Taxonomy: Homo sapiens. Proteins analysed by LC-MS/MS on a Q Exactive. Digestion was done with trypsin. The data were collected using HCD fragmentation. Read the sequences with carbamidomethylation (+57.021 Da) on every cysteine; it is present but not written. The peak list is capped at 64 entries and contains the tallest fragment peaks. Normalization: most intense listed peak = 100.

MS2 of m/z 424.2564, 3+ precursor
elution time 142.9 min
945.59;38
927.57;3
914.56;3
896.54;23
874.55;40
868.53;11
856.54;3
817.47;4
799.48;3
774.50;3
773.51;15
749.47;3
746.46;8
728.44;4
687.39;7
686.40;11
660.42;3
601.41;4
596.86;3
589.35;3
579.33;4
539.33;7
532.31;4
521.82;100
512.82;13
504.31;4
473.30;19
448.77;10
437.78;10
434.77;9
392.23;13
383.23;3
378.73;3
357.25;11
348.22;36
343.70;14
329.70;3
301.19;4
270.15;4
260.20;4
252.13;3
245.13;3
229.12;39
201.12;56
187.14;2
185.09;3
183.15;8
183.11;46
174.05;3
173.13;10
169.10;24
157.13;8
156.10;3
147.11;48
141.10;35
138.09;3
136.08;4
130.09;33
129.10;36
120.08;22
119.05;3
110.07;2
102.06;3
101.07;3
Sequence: LDPATLRFPLK - 0.99
Molecular formula: C60H99N15O15
Mass error: +2.2 ppm
Share of listed intensity explained: 71%
Annotated peaks: 147.11 = y1 | 260.20 = y2 | 357.25 = y3 | 660.42 = y5 | 773.51 = y6 | 874.55 = y7 | 437.78 = y7++ | 945.59 = y8 | 473.30 = y8++ | 521.82 = y9++ | 348.22 = y9+++ | 579.33 = y10++ | 229.12 = b2 | 129.10 = y1-H2O | 130.09 = y1-NH3 | 856.54 = y7-H2O | 512.82 = y9-H2O++ | 201.12 = a2 | 141.10 = internal PA-CO | 169.10 = internal PA | 245.13 = internal FP | 252.13 = internal PAT-H2O | 270.15 = internal PAT | 539.33 = internal PATLR | 686.40 = internal PATLRF | 120.08 = imm F